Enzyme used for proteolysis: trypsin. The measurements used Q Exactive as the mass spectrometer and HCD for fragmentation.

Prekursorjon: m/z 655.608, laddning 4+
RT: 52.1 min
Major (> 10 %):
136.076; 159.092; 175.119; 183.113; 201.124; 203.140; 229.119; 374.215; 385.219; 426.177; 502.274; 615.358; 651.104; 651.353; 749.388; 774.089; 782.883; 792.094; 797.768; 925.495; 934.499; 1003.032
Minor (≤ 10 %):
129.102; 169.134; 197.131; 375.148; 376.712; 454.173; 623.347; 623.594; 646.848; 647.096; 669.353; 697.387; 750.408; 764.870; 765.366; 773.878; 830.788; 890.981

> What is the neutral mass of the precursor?
Mass (neutral) 2618.403 Da, computed as (m/z − 1.00728) × 4.

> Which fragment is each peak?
{"175.12": "y1", "201.12": "a2", "229.12": "b2", "374.22": "y3", "376.71": "y6++", "385.22": "internal REV", "502.27": "y4", "615.36": "y5", "623.35": "b6-NH3", "651.10": "precursor-H2O++++", "651.35": "precursor-NH3++++", "697.39": "y12++", "750.41": "y19+++", "774.09": "y20+++", "797.77": "y21+++", "830.79": "y22+++", "890.98": "b16++", "925.50": "b17-H2O++", "934.50": "b17++", "1003.03": "b18++"}

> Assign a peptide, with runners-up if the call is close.
EVAALRSQLEEGREVLSHLQAQR, 99%

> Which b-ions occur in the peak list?
b2, b16, b17 and b18.

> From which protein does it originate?
Filensin (BFSP1, Q12934), residues 217 to 239.

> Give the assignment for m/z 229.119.
m/z 229.119 is labelled b2, which refers to the first 2 residues (EV), charge 1+.